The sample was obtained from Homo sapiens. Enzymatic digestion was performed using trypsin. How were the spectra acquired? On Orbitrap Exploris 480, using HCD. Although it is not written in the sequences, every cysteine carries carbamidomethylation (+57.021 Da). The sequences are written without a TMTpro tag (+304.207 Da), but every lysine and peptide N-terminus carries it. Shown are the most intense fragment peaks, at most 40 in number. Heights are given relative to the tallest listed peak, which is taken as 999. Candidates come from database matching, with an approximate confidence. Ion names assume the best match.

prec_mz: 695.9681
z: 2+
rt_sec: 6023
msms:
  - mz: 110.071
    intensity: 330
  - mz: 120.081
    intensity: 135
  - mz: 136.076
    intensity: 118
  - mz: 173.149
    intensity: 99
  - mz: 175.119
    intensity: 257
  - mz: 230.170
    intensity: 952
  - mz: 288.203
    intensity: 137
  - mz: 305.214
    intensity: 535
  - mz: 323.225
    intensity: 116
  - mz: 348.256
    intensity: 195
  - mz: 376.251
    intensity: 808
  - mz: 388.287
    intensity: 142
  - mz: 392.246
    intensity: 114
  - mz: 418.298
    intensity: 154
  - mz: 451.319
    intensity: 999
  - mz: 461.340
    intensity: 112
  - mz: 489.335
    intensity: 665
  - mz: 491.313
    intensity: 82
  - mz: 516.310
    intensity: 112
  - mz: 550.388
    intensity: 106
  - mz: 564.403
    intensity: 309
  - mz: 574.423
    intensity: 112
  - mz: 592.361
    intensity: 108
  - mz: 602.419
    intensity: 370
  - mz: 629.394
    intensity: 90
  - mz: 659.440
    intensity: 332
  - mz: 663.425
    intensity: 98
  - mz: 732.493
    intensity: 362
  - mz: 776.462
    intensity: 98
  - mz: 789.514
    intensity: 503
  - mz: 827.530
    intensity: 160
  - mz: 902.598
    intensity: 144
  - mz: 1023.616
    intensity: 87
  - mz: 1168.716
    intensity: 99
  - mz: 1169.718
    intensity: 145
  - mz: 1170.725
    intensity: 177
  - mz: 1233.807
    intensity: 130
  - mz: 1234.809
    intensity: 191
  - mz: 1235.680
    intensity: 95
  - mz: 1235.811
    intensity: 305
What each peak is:
  451.319 y1 +K
  564.403 y2 +L
  732.493 y4 +PA
  789.514 y5 +G
  902.598 y6 +L
  376.251 b1 +A
  489.335 b2 +L
  602.419 b3 +L
  659.440 b4 +G
  827.530 b6 +PA
  348.256 a1
  461.340 a2
  574.423 a3
  305.214 tag ion
Best hit: ALLGPALK
Chance of being right: 99%
Modified residues: only the fixed ones
Elemental formula: C53[13C]14H117N11[15N]4O15
Precursor mass error: +0.8 ppm
Intensity explained: 56%
Cleavages seen: 6 of 7
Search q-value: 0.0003
From protein: Replication factor C subunit 2 (RFC2, P35250)
Observed mass: 1389.922 Da
Residues the ladder does not order: P5-A6